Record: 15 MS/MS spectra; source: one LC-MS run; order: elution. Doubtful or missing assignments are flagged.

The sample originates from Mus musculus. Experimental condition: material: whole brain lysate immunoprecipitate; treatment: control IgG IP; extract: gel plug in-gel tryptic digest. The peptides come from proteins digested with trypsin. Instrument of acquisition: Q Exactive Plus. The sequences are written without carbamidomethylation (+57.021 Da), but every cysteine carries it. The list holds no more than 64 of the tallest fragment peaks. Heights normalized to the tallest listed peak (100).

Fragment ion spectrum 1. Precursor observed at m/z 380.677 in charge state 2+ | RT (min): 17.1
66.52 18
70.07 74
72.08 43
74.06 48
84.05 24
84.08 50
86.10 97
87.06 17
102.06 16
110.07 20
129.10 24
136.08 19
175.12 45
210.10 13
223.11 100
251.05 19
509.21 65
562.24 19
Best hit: TPENTQA
Confidence: 0.60
Other contenders: other (0.40)
Fragment matches: imm(P) at 70.07; a1 at 74.06; imm(E-H2O) at 84.05; imm(N) at 87.06; imm(E) at 102.06; y5 at 562.24

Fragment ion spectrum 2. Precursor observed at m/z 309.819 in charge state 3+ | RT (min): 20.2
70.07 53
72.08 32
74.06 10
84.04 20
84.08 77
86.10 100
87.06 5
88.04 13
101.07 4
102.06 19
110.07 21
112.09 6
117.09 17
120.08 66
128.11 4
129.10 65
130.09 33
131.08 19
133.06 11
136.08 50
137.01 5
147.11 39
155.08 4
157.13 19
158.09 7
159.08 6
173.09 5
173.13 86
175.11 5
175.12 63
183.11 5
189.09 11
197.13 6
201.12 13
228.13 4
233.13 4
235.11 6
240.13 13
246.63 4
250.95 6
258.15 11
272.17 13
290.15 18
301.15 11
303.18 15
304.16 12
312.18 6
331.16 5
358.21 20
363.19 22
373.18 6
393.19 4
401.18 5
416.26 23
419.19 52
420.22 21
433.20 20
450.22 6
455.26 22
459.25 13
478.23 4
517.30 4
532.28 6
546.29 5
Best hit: SKDFSSEK
Confidence: 0.95
Other contenders: none found
Bond coverage: 4 of 7; Protein match: Monocarboxylate transporter 1 (Slc16a1, P53986); Position in protein: 283-290; Taxon: Mus musculus
Fragment matches: y1 2+ at 74.06; imm(E-H2O) at 84.04; imm(K-NH3) at 84.08; imm(D) at 88.04; imm(E) at 102.06; imm(F) at 120.08; y1-H2O at 129.10; y1-NH3 at 130.09; y1 at 147.11; y3-H2O 2+ at 173.09; y2-H2O at 258.15; y5-H2O 2+ at 290.15; b3 at 331.16; y3 at 363.19; y4 at 450.22; b4 at 478.23

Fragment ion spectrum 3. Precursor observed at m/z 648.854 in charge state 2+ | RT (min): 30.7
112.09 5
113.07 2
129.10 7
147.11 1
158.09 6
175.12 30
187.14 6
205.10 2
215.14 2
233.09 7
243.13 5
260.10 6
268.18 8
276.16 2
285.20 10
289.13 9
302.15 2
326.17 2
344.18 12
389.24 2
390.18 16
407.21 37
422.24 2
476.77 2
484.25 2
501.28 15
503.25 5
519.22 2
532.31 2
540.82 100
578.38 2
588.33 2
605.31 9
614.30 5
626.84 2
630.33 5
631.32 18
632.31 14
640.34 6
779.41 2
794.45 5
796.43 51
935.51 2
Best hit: TDKRPPVPSSGR
Confidence: 0.90
Other contenders: none found
Bond coverage: 5 of 11; Protein match: Ankyrin-2 (Ank2, Q8C8R3); Position in protein: 1870-1881; Taxon: Mus musculus
Fragment matches: imm(R-NH3) at 112.09; y1-NH3 at 158.09; y1 at 175.12; internal-KR at 285.20; y3-NH3 at 302.15; y9 2+ at 476.77; b4-NH3 at 484.25; b4 at 501.28; y5 at 503.25; y10-NH3 2+ at 532.31; y10 2+ at 540.82; prec-NH3 2+ at 640.34; b7 at 794.45; y8 at 796.43; y9-NH3 at 935.51

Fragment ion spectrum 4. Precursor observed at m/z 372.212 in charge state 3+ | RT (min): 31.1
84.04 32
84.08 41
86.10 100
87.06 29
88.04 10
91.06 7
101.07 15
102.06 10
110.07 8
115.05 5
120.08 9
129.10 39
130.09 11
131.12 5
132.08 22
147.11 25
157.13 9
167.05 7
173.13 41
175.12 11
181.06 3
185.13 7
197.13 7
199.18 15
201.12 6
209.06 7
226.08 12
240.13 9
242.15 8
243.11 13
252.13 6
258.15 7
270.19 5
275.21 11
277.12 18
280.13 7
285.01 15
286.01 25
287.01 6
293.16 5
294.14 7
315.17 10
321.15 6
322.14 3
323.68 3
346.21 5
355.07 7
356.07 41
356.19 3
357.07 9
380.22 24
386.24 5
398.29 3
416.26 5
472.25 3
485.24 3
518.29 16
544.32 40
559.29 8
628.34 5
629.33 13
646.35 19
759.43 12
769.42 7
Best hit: NQILQNEKK
Confidence: 0.99
Other contenders: none found
Bond coverage: 6 of 8; Protein match: Myosin-10 (Myh10, Q61879); Position in protein: 938-946; Taxon: Mus musculus
Fragment matches: imm(E-H2O) at 84.04; imm(K-NH3) at 84.08; imm(L/I) at 86.10; a1 at 87.06; imm(Q) at 101.07; imm(E) at 102.06; y1-H2O at 129.10; y1-NH3 at 130.09; y1 at 147.11; b2-NH3 at 226.08; b2 at 243.11; y2 at 275.21; y5-NH3 2+ at 315.17; y5 2+ at 323.68; b3 at 356.19; y6 2+ at 380.22; y3-H2O at 386.24; internal-LQNE at 485.24; y4 at 518.29; y5-H2O at 628.34; y5-NH3 at 629.33; y5 at 646.35; y6 at 759.43

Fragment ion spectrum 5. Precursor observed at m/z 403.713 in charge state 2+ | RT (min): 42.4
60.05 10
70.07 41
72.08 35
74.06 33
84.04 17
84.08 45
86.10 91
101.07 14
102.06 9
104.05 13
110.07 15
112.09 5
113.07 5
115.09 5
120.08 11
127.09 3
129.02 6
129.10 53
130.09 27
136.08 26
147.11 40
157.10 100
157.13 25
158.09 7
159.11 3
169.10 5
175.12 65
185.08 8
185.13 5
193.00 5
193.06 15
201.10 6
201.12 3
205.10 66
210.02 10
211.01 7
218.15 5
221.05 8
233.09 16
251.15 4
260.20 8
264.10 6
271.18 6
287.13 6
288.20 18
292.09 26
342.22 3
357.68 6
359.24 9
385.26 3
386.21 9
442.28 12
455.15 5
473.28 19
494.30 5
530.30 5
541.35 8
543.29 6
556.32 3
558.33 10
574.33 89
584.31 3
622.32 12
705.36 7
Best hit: TMTNALR
Confidence: 0.99
Other contenders: none found
Bond coverage: 6 of 6; Protein match: 26S proteasome non-ATPase regulatory subunit 3 (Psmd3, P14685); Position in protein: 304-310; Taxon: Mus musculus
Fragment matches: a1 at 74.06; imm(L/I) at 86.10; imm(M) at 104.05; imm(R-NH3) at 112.09; y1-NH3 at 158.09; y1 at 175.12; a2 at 205.10; b2 at 233.09; y2-NH3 at 271.18; internal-TNA at 287.13; y2 at 288.20; y3-NH3 at 342.22; y3 at 359.24; y4 at 473.28; y5-H2O at 556.32; y5 at 574.33; y6 at 705.36

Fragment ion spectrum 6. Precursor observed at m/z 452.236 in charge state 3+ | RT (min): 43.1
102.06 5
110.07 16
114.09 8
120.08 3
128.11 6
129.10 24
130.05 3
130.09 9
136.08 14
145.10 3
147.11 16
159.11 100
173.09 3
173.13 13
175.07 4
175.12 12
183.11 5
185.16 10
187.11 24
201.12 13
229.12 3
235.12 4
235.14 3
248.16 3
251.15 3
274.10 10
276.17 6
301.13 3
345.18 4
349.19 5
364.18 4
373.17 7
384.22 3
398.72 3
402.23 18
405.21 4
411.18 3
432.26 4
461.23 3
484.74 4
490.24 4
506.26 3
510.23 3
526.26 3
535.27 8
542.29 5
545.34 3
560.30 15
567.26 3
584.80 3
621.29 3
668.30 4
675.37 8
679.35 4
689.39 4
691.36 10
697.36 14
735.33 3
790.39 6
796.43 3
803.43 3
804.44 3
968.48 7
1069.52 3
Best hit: SVVTGDVHGTPGTK
Confidence: 0.99
Other contenders: none found
Bond coverage: 9 of 13
Fragment matches: imm(H) at 110.07; y1-H2O at 129.10; y1-NH3 at 130.09; y1 at 147.11; a2 at 159.11; internal-VT-CO at 173.13; internal-VT-H2O at 183.11; b2 at 187.11; internal-VT at 201.12; y2 at 248.16; internal-TGD at 274.10; y7 2+ at 349.19; internal-VTGD at 373.17; y4-H2O at 384.22; y8 2+ at 398.72; y4 at 402.23; y10 2+ at 484.74; y11-H2O 2+ at 526.26; y11 2+ at 535.27; y6-H2O at 542.29; y6 at 560.30; y12 2+ at 584.80; y7-H2O at 679.35; y7 at 697.36; y8 at 796.43; y10 at 968.48; y11 at 1069.52

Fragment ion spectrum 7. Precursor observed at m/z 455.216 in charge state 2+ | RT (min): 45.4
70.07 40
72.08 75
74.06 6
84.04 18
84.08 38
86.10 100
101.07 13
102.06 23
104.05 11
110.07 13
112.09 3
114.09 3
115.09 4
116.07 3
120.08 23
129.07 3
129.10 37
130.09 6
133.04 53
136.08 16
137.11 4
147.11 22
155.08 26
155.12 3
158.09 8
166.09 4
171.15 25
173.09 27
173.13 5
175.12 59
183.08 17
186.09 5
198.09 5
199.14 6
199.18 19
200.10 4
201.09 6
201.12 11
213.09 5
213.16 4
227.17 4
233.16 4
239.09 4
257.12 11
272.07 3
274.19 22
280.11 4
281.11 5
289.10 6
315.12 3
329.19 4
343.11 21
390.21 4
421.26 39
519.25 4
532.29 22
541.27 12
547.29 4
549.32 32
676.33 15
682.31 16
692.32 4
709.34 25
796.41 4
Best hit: EACQFVR
Confidence: 0.98
Other contenders: none found
Bond coverage: 5 of 6; Protein match: Palmitoyl thioesterase CPT1C (Cpt1c, Q8BGD5); Position in protein: 607-613; Taxon: Mus musculus
Fragment matches: imm(V) at 72.08; imm(E-H2O) at 84.04; imm(Q) at 101.07; a1 at 102.06; imm(R-NH3) at 112.09; imm(F) at 120.08; imm(C(cam)) at 133.04; y1-NH3 at 158.09; a2 at 173.09; y1 at 175.12; b2-H2O at 183.08; b2 at 201.09; y2 at 274.19; b3-H2O at 343.11; y3 at 421.26; y4-NH3 at 532.29; y4 at 549.32; y5-NH3 at 692.32; y5 at 709.34

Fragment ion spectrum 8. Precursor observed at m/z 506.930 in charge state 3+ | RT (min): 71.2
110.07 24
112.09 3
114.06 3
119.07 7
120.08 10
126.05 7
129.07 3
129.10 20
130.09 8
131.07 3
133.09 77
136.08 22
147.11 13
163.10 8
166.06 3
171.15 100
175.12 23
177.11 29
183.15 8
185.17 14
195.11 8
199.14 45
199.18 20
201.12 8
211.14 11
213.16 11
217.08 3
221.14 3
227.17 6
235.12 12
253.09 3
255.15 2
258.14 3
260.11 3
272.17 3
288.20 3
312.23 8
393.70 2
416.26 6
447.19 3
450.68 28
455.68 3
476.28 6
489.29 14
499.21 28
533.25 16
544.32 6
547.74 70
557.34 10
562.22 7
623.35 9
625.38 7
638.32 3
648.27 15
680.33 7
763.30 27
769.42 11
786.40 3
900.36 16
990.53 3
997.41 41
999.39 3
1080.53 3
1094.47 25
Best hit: VVIIPPHDDCTPR
Confidence: 0.99
Other contenders: none found
Bond coverage: 10 of 12; Protein match: Signal-induced proliferation-associated 1-like protein 1 (Sipa1l1, Q8C0T5); Position in protein: 1022-1034; Taxon: Mus musculus
Fragment matches: imm(H) at 110.07; imm(R-NH3) at 112.09; a2 at 171.15; y1 at 175.12; internal-IP-CO at 183.15; internal-VI-CO at 185.17; internal-PP at 195.11; b2 at 199.14; internal-II-CO at 199.18; internal-IP at 211.14; internal-VI at 213.16; internal-II at 227.17; internal-PH at 235.12; internal-HD at 253.09; y2-NH3 at 255.15; y2 at 272.17; b3 at 312.23; y7 2+ at 450.68; y8 2+ at 499.21; y4 at 533.25; y9 2+ at 547.74; y5 at 648.27; y6 at 763.30; y7 at 900.36; y8 at 997.41; y9 at 1094.47

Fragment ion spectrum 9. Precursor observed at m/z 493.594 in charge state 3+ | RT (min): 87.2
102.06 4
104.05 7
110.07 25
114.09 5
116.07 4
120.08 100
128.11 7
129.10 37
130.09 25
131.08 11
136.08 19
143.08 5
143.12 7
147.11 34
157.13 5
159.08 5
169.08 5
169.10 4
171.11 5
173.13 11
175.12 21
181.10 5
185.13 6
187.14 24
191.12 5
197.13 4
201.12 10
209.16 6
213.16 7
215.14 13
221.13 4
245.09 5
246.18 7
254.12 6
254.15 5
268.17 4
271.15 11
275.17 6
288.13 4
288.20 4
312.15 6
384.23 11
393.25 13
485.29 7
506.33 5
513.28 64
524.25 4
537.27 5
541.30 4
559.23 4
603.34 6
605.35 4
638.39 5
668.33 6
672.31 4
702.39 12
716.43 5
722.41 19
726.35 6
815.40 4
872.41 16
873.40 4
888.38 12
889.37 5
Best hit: NRLEPM[+15.9949]DTIFVK
Confidence: 0.99
Other contenders: none found
Bond coverage: 8 of 11; Protein match: Rho GTPase-activating protein 21 (Arhgap21, Q6DFV3); Position in protein: 100-111; Taxon: Mus musculus
Fragment matches: imm(E) at 102.06; imm(M) at 104.05; imm(F) at 120.08; y1-H2O at 129.10; y1-NH3 at 130.09; y1 at 147.11; internal-TI-CO at 187.14; y3 2+ at 197.13; internal-TI at 215.14; internal-PM[+15.9949] at 245.09; y2 at 246.18; b2-NH3 at 254.12; b2 at 271.15; b3 at 384.23; y3 at 393.25; a4 at 485.29; y4 at 506.33; b4 at 513.28; y6 at 722.41

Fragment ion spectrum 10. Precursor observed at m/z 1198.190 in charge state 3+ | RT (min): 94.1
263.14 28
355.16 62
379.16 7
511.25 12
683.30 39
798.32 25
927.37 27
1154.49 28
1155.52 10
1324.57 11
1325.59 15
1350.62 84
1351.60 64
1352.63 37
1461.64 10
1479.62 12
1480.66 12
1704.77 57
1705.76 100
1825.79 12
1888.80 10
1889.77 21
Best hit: YVSSDGTEKEEVTM[+15.9949]QGMPQEPVNIEDGDNYSK
Confidence: 0.55
Other contenders: YVSSDGTEKEEVTMQGM[+15.9949]PQEPVNIEDGDNYSK (0.35)
Localization is not certain.
Protein match: Ankyrin-2 (Ank2, Q8C8R3); Position in protein: 3848-3879; Taxon: Mus musculus
Fragment matches, taking the likeliest candidate: b2 at 263.14; internal-PQE at 355.16; y4 at 511.25; y6 at 683.30; y7 at 798.32; y8 at 927.37; y10 at 1154.49; y12 at 1350.62; y13-H2O at 1461.64; y15 at 1704.77; y15 13C at 1705.76; b17 at 1888.80

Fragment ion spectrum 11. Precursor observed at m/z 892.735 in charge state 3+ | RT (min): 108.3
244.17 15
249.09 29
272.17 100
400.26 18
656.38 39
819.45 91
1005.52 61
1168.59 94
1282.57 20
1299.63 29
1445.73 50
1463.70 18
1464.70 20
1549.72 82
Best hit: VTM[+15.9949]TCSASSSVSYMYWYQQKPR
Confidence: 0.90
Other contenders: none found
Bond coverage: 8 of 21; Protein match: Immunoglobulin kappa variable 4-68 (Igkv4-68, A0A0B4J1I7); Position in protein: 41-62; Taxon: Mus musculus
Fragment matches: internal-TM[+15.9949] at 249.09; y2 at 272.17; y3 at 400.26; y5 at 656.38; y6 at 819.45; y7 at 1005.52; y8 at 1168.59; y9 at 1299.63; y11 at 1549.72

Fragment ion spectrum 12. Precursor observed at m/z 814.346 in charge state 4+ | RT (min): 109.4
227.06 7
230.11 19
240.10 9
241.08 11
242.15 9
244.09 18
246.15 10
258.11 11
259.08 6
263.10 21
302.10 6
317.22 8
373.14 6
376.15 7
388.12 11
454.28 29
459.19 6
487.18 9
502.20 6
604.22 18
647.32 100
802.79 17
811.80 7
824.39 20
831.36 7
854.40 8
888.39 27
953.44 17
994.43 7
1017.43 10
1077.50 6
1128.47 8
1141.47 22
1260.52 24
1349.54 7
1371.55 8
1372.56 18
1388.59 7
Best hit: QEFDTMEDHAGDYTLLQDQEGDM[+15.9949]DHGLK
Confidence: 0.90
Other contenders: none found
Bond coverage: 8 of 27; Protein match: Microtubule-associated protein tau (Mapt, P10637); Position in protein: 6-33; Taxon: Mus musculus
Fragment matches: a2 at 230.11; b2-H2O at 240.10; b2-NH3 at 241.08; internal-AGD at 244.09; b2 at 258.11; internal-EGD at 302.10; y3 at 317.22; internal-DQE at 373.14; y4 at 454.28; b4-H2O at 502.20; b5-NH3 at 604.22; b14-H2O 2+ at 811.80; y8-CH4SO at 824.39; y7 at 831.36; y8 at 888.39; y9-CH4SO at 953.44; y9 at 1017.43; y10-NH3 at 1128.47; y11 at 1260.52; y12-NH3 at 1371.55; y12 at 1388.59

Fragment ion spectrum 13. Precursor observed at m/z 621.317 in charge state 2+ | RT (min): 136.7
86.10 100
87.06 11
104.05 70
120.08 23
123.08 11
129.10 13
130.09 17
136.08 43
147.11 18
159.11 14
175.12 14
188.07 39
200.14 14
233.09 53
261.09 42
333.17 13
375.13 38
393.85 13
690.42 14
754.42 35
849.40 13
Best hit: MENLSM[+15.9949]FLIK
Confidence: 0.90
Other contenders: none found
Bond coverage: 4 of 9; Protein match: Protein TANC2 (Tanc2, A2A690); Position in protein: 745-754; Taxon: Mus musculus
Fragment matches: imm(L/I) at 86.10; imm(N) at 87.06; imm(M) at 104.05; imm(F) at 120.08; y1-H2O at 129.10; y1-NH3 at 130.09; y1 at 147.11; a2 at 233.09; b2 at 261.09; b3 at 375.13; y6-CH4SO at 690.42; y6 at 754.42

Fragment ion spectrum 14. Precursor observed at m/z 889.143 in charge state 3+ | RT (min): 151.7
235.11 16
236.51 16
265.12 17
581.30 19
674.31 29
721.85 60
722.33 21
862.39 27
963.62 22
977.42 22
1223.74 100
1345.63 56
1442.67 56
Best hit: KPLLPSLTLPYPPTGLDTSPGESER
Confidence: 0.90
Other contenders: none found
Bond coverage: 6 of 24; Protein match: Capping protein inhibiting regulator of actin like (Cracdl, E9Q3M9); Position in protein: 974-998; Taxon: Mus musculus
Fragment matches: internal-PPTGLD at 581.30; y6 at 674.31; y14 2+ at 721.85; y8 at 862.39; b9 at 963.62; y9 at 977.42; b11 at 1223.74; y13 at 1345.63; y14 at 1442.67

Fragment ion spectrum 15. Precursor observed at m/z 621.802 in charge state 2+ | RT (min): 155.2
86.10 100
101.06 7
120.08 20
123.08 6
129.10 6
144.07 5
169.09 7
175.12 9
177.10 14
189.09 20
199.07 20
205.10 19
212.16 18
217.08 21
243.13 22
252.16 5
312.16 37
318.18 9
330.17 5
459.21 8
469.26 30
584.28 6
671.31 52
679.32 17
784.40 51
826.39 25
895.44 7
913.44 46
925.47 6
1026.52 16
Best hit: DTLEISDFFR
Confidence: 0.99
Other contenders: none found
Bond coverage: 7 of 9; Protein match: Inositol-trisphosphate 3-kinase A (Itpka, Q8R071); Position in protein: 380-389; Taxon: Mus musculus
Fragment matches: imm(L/I) at 86.10; imm(F) at 120.08; y1 at 175.12; a2 at 189.09; b2-H2O at 199.07; b2 at 217.08; internal-LE at 243.13; b3-H2O at 312.16; b3 at 330.17; b4 at 459.21; y3 at 469.26; y4 at 584.28; y5 at 671.31; y6 at 784.40; y7-H2O at 895.44; y7 at 913.44; y8 at 1026.52